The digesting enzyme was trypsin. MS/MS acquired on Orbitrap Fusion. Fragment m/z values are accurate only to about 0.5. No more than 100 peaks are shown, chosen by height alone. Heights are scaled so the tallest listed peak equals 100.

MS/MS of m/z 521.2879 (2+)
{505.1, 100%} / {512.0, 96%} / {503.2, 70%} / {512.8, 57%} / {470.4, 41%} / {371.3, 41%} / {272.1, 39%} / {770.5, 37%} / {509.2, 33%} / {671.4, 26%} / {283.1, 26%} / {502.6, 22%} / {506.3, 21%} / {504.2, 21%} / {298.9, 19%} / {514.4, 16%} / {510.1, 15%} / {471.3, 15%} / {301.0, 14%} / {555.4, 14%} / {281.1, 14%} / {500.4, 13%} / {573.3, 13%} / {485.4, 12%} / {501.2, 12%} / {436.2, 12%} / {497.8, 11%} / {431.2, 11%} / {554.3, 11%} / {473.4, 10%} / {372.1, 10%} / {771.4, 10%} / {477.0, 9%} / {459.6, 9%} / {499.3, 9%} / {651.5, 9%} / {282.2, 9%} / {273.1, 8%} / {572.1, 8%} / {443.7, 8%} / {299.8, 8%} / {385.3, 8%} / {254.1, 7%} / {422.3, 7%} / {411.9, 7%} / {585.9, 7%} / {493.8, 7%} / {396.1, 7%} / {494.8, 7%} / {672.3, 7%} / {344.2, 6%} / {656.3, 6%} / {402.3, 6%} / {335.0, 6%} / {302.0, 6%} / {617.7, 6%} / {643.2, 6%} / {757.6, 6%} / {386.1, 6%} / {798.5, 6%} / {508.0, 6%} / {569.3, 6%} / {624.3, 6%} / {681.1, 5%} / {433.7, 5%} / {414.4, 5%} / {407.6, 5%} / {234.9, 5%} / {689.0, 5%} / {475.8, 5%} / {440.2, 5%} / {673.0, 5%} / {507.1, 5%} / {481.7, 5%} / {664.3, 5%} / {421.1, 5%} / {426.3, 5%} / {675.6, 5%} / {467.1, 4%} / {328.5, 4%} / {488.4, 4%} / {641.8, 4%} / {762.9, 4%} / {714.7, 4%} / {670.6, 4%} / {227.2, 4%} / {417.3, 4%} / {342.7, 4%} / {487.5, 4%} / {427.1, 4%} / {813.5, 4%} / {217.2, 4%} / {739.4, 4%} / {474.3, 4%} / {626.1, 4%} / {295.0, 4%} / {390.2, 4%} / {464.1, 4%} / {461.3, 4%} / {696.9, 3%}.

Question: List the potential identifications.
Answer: (+42.01)-ATGGGSVVVPR (prob. 0.98)

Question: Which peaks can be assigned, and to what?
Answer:
ion	m/z
b3 or y2	272.1
y3	371.3
y3 iso1	372.1
y4	470.4
y4 iso1	471.3
prec-H2O++	512.0
b7-H2O	554.3
b8	671.4
b8 iso1	672.3
y8	770.5
y8 iso1	771.4